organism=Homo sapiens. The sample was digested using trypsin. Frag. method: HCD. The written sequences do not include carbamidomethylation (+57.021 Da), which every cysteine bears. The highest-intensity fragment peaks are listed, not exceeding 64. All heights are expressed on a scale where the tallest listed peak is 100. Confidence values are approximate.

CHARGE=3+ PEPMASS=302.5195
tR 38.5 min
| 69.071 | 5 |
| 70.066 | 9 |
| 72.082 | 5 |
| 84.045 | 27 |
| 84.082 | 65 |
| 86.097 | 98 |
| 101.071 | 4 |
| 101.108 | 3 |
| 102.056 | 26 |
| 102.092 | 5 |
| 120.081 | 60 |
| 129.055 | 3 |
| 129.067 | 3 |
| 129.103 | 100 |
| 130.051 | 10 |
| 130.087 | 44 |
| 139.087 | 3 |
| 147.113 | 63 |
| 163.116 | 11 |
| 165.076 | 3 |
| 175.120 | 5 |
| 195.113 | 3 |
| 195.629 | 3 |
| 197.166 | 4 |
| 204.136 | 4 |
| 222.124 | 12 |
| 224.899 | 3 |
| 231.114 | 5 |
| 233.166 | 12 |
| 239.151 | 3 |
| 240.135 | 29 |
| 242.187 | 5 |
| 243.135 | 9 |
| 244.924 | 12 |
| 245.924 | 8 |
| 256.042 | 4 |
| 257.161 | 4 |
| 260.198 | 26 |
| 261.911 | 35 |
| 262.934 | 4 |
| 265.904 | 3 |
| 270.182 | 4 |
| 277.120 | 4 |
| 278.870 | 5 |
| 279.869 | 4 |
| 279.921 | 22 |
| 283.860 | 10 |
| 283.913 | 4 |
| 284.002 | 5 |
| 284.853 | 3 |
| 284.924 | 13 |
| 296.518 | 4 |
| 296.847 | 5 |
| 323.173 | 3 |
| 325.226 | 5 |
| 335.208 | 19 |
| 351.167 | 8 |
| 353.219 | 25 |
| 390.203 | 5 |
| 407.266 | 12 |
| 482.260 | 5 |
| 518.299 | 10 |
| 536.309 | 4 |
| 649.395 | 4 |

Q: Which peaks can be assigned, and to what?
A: 147.11 [y1], 260.20 [y2], 407.27 [y3], 204.14 [y3 2+], 536.31 [y4], 649.40 [y5], 257.16 [b2], 129.10 [y1-H2O], 130.09 [y1-NH3], 242.19 [y2-H2O], 518.30 [y4-H2O], 239.15 [b2-H2O], 240.14 [b2-NH3], 353.22 [b3-NH3], 482.26 [b4-NH3], 101.07 [a1], 296.52 [p-H2O 3+], 296.85 [p-NH3 3+], 243.14 [LE internal], 277.12 [EF internal], 390.20 [LEF internal], 84.05 [Imm-E-H2O], 84.08 [Imm-K-NH3], 86.10 [Imm-L/I], 101.11 [Imm-K], 102.06 [Imm-E], 120.08 [Imm-F]

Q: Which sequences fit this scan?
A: QKLEFLK
Estimated probability: 0.99

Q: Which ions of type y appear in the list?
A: y1, y2, y3, y4 and y5.

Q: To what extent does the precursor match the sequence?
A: With a calculated m/z of 302.5200, the error comes to -1.7 ppm.

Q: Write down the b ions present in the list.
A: b2.

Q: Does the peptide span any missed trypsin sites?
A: No cut occurred after K2, so the count is 1.